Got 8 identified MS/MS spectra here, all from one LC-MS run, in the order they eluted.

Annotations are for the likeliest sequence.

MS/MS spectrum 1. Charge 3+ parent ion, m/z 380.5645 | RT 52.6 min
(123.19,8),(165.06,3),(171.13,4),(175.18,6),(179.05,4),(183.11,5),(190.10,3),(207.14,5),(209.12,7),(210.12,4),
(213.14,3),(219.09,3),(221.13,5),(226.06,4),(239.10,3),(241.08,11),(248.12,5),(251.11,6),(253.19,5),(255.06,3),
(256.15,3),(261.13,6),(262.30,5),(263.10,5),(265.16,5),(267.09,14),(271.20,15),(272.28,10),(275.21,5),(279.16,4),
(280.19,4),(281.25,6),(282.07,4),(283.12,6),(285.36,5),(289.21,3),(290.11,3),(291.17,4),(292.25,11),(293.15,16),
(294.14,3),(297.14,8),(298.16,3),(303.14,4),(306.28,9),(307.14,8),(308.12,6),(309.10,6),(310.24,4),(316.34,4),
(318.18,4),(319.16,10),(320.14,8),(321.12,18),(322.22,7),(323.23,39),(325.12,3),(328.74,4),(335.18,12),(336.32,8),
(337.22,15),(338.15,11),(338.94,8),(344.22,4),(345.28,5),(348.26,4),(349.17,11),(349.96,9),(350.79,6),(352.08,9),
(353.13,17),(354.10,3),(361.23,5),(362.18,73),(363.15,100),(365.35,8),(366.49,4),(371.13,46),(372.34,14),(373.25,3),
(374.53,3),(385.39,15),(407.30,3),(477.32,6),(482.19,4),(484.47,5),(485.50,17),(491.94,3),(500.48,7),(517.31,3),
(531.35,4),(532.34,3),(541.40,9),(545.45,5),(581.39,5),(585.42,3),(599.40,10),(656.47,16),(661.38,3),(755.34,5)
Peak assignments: 175.18 is y1, 385.39 is y3, 484.47 is y4, 541.40 is y5, 271.20 is y5^2+, 321.12 is y6^2+, 485.50 is y9^2+, 171.13 is b2, 371.13 is b4, 599.40 is b6, 656.47 is b7, 272.28 is y2 or b3
Interpretation: AVTVEVGVLPR, probability 99%

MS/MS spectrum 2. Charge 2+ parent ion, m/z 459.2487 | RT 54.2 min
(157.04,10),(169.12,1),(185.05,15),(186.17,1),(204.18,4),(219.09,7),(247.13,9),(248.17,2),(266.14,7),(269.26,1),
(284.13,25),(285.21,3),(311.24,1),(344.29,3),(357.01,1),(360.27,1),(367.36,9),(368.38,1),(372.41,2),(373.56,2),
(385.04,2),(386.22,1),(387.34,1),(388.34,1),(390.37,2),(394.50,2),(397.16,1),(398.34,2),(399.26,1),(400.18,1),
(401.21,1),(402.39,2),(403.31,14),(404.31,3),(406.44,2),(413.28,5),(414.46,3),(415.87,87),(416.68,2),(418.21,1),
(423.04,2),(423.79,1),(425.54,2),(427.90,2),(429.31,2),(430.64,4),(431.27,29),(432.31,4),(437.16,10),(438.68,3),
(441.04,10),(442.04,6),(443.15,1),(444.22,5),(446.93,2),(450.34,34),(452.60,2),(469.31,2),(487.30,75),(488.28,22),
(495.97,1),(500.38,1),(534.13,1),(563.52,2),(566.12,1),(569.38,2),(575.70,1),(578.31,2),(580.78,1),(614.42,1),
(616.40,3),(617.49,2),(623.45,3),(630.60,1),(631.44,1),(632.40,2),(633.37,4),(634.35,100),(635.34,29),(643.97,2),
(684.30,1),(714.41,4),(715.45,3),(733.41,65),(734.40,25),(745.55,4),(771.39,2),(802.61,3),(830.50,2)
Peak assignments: 204.18 is y2, 390.37 is y3, 487.30 is y4, 634.35 is y5, 733.41 is y6, 367.36 is y6^2+, 830.50 is y7, 415.87 is y7^2+, 185.05 is b2, 284.13 is b3, 431.27 is b4, 714.41 is b6, 266.14 is b3-H2O, 413.28 is b4-H2O, 157.04 is a2, 403.31 is a4, 450.34 is precursor-H2O^2+, 432.31 is b4 iso1, 488.28 is y4 iso1, 635.34 is y5 iso1, 734.40 is y6 iso1
Interpretation: SPVFPWGK, probability 99%

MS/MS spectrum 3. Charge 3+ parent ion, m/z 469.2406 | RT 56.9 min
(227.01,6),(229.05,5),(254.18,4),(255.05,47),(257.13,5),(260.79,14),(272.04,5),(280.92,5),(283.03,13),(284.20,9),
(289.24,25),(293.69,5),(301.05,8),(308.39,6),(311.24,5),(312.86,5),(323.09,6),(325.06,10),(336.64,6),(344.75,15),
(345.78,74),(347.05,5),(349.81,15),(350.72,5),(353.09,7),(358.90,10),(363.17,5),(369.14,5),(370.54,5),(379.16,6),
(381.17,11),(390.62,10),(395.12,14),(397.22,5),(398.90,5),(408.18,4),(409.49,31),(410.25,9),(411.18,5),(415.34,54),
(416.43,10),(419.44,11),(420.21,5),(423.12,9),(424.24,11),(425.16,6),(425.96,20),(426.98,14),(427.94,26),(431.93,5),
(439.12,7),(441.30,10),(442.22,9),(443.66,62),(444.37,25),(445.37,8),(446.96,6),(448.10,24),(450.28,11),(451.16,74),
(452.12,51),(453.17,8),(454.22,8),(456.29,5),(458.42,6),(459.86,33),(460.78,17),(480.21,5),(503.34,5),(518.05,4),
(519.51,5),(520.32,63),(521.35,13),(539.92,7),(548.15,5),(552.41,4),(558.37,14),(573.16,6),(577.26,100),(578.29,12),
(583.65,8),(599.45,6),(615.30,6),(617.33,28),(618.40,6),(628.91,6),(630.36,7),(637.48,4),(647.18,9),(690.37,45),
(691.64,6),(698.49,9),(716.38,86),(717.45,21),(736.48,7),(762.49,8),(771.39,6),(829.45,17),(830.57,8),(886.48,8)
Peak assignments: 423.12 is y3, 520.32 is y4, 260.79 is y4^2+, 577.26 is y5, 289.24 is y5^2+, 690.37 is y6, 345.78 is y6^2+, 617.33 is b6, 716.38 is b7, 358.90 is b7^2+, 829.45 is b8, 415.34 is b8^2+, 886.48 is b9, 443.66 is b9^2+, 349.81 is b7-H2O^2+, 521.35 is y4 iso1, 578.29 is y5 iso1, 618.40 is b6 iso1, 717.45 is b7 iso1, 830.57 is b8 iso1
Interpretation: FPGVDTVLGPEM(ox)K, probability 99%

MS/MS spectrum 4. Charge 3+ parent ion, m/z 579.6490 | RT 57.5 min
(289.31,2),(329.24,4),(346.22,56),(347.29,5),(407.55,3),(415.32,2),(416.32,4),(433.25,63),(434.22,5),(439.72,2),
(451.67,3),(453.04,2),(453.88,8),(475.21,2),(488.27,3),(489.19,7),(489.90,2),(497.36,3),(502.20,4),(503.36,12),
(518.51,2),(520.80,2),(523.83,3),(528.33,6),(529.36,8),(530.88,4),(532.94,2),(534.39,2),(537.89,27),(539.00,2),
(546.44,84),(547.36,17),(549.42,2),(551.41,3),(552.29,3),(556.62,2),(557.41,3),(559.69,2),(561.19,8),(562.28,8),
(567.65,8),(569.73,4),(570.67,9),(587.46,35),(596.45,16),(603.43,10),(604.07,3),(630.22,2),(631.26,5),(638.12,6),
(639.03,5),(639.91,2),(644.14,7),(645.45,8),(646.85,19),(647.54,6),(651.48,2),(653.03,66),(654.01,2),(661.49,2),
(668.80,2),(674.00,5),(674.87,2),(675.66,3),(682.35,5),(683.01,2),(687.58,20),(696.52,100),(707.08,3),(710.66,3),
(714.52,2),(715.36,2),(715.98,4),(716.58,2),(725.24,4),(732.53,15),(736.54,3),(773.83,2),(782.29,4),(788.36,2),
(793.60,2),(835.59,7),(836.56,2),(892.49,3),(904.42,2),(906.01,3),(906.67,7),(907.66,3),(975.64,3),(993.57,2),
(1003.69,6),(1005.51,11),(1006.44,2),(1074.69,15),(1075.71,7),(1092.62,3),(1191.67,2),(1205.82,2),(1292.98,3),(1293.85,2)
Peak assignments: 289.31 is y2, 346.22 is y3, 433.25 is y4, 546.44 is y5, 645.45 is y6, 732.53 is y7, 736.54 is b7, 835.59 is b8, 453.88 is b9^2+, 1005.51 is b10, 503.36 is b10^2+, 1092.62 is b11, 1191.67 is b12, 596.45 is b12^2+, 653.03 is b13^2+, 696.52 is b14^2+, 528.33 is y5-H2O, 1074.69 is b11-H2O, 537.89 is b11-H2O^2+, 587.46 is b12-H2O^2+, 687.58 is b14-H2O^2+, 434.22 is y4 iso1, 547.36 is y5 iso1, 836.56 is b8 iso1, 1006.44 is b10 iso1, 1075.71 is b11-H2O iso1
Interpretation: AIEDHGLVAVSVLSGNR, probability 99%

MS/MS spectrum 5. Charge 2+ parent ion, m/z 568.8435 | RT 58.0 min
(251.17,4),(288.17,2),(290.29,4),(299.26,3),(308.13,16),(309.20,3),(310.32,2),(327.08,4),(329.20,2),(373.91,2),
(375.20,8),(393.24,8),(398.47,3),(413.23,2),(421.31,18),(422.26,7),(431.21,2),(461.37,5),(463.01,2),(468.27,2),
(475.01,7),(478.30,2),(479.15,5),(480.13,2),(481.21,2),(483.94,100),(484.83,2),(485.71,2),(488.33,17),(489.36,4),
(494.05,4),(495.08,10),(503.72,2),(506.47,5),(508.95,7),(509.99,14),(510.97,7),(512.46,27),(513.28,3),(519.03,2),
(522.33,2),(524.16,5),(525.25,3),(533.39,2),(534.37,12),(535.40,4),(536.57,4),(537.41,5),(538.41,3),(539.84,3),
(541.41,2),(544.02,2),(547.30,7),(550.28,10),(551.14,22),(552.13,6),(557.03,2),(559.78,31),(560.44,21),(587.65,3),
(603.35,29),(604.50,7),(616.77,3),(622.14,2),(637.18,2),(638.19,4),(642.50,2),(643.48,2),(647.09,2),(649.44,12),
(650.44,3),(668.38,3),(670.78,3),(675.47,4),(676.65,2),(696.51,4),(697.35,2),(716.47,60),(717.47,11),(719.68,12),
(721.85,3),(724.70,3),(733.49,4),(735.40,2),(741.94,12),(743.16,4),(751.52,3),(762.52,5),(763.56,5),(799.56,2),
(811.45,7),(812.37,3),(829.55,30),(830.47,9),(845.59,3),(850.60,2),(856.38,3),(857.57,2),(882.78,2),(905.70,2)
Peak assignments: 375.20 is y3, 488.33 is y4, 603.35 is y5, 716.47 is y6, 829.55 is y7, 483.94 is y8^2+, 512.46 is y9^2+, 308.13 is b3, 421.31 is b4, 534.37 is b5, 649.44 is b6, 762.52 is b7, 559.78 is precursor-H2O^2+, 422.26 is b4 iso1, 489.36 is y4 iso1, 535.40 is b5 iso1, 604.50 is y5 iso1, 650.44 is b6 iso1, 717.47 is y6 iso1, 830.47 is y7 iso1
Interpretation: IGHLLDISLR, probability 99%

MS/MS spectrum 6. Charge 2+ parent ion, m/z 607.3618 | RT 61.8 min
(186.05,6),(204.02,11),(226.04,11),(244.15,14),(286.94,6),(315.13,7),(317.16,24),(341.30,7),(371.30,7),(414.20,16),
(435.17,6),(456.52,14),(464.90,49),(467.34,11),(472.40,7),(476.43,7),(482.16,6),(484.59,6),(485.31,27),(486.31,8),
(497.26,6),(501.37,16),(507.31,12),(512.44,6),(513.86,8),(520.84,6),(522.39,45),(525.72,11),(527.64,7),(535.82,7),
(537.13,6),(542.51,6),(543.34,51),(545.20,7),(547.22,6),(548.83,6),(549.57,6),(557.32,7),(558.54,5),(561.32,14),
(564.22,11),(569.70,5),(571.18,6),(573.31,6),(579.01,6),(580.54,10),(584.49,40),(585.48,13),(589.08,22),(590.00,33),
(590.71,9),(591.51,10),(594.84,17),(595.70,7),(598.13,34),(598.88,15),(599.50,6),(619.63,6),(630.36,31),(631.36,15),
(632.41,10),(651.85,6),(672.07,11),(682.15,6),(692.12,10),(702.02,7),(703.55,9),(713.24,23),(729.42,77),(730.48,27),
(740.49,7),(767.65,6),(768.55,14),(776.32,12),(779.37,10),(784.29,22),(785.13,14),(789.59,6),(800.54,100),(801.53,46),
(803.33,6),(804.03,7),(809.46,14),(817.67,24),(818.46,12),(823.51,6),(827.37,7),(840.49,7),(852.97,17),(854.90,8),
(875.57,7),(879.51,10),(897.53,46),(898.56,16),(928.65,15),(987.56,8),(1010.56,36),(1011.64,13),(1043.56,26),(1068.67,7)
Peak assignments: 204.02 is y2, 317.16 is y3, 501.37 is y5, 630.36 is y6, 729.42 is y7, 800.54 is y8, 928.65 is y9, 464.90 is y9^2+, 1043.56 is y10, 522.39 is y10^2+, 414.20 is b4, 485.31 is b5, 584.49 is b6, 713.24 is b7, 784.29 is b8, 897.53 is b9, 1010.56 is b10, 186.05 is y2-H2O, 467.34 is b5-H2O, 879.51 is b9-H2O, 598.13 is precursor-H2O^2+, 486.31 is b5 iso1, 585.48 is b6 iso1, 631.36 is y6 iso1, 730.48 is y7 iso1, 785.13 is b8 iso1, 801.53 is y8 iso1, 898.56 is b9 iso1, 1011.64 is b10 iso1
Interpretation: GIDKAVEAIIGK, probability 99%

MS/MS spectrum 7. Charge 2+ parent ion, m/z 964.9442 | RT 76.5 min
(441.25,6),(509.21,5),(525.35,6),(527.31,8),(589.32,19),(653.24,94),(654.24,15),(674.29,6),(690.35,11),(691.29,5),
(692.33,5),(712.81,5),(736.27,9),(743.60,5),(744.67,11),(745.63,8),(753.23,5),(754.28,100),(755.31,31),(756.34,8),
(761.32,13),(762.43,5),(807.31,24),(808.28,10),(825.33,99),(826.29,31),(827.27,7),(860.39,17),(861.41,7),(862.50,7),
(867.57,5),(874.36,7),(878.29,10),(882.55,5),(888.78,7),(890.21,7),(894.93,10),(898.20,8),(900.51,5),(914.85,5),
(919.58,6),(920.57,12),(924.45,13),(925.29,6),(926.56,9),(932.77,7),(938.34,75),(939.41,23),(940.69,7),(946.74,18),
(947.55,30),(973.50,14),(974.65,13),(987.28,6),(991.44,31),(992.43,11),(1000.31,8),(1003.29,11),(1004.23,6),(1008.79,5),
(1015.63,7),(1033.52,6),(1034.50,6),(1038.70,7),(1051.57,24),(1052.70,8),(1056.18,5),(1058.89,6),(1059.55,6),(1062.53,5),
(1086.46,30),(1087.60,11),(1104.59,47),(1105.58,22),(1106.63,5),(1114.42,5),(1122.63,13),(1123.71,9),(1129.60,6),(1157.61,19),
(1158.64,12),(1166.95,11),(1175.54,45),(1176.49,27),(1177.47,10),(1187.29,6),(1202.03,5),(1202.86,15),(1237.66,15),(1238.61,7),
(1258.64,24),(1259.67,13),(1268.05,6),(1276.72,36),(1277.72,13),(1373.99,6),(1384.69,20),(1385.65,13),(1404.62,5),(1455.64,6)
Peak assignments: 441.25 is y3, 653.24 is y5, 754.28 is y6, 825.33 is y7, 938.34 is y8, 1051.57 is y9, 1122.63 is y10, 1237.66 is y11, 1384.69 is y12, 1455.64 is y13, 900.51 is y16^2+, 692.33 is b6, 807.31 is b7, 878.29 is b8, 991.44 is b9, 1104.59 is b10, 1175.54 is b11, 1276.72 is b12, 736.27 is y6-H2O, 1033.52 is y9-H2O, 527.31 is b5-H2O, 674.29 is b6-H2O, 860.39 is b8-H2O, 973.50 is b9-H2O, 1086.46 is b10-H2O, 1157.61 is b11-H2O, 1258.64 is b12-H2O, 654.24 is y5 iso1, 755.31 is y6 iso1, 826.29 is y7 iso1, 861.41 is b8-H2O iso1, 939.41 is y8 iso1, 992.43 is b9 iso1, 1052.70 is y9 iso1, 1087.60 is b10-H2O iso1, 1105.58 is b10 iso1, 1123.71 is y10 iso1, 1158.64 is b11-H2O iso1, 1176.49 is b11 iso1, 1238.61 is y11 iso1, 1259.67 is b12-H2O iso1, 1277.72 is b12 iso1, 1385.65 is y12 iso1
Interpretation: EGWTAFDALIATPDM(ox)M(ox)K, probability 99%

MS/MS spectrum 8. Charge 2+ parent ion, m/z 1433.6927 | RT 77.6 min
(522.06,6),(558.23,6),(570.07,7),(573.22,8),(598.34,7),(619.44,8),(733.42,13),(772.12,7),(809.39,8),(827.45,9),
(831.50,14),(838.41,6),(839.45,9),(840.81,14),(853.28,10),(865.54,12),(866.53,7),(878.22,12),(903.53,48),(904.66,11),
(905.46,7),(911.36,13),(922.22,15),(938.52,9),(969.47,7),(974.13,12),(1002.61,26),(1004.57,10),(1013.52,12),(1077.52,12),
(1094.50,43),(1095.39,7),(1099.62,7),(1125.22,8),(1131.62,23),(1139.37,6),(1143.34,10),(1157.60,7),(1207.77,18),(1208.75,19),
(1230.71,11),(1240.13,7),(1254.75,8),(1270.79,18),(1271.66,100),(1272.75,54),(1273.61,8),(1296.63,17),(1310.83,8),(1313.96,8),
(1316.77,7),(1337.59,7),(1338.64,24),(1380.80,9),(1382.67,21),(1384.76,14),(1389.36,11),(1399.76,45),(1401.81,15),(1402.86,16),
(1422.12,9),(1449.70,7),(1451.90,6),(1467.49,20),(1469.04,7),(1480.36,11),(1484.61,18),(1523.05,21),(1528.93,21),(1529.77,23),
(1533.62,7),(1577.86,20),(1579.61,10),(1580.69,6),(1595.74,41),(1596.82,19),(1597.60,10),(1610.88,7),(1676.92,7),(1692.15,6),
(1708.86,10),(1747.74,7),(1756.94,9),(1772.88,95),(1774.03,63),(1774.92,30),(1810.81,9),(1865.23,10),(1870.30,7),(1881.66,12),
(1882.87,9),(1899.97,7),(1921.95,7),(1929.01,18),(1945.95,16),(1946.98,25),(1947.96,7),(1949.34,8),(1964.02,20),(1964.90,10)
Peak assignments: 903.53 is y7, 1002.61 is y8, 1271.66 is y11, 1399.76 is y12, 1528.93 is y13, 838.41 is y14^2+, 1772.88 is y15, 809.39 is b7, 1094.50 is b10, 1338.64 is b12, 1595.74 is b14, 1964.02 is b18, 1157.60 is y10-NH3, 1077.52 is b10-NH3, 1449.70 is b13-H2O, 1945.95 is b18-H2O, 1946.98 is b18-NH3, 904.66 is y7 iso1, 1095.39 is b10 iso1, 1272.75 is y11 iso1, 1529.77 is y13 iso1, 1596.82 is b14 iso1, 1774.03 is y15 iso1, 1947.96 is b18-NH3 iso1, 1964.90 is b18 iso1
Interpretation: TQLYDGMLGDPFEQPATVGYIYM(ox)LK, probability 99%

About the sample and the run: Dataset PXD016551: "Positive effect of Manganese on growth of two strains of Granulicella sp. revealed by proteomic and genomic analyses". This one is from Granulicella sp. Experimental condition: strain: WH15; genome: CP042596; material: cells (cytosolic protein extract); time: day 4 of growth; medium: PSYL5 medium. Digested with trypsin. Fragmentation: CID; instrument: LTQ Orbitrap Velos. MS2 resolution: low (0.5 m/z tolerance).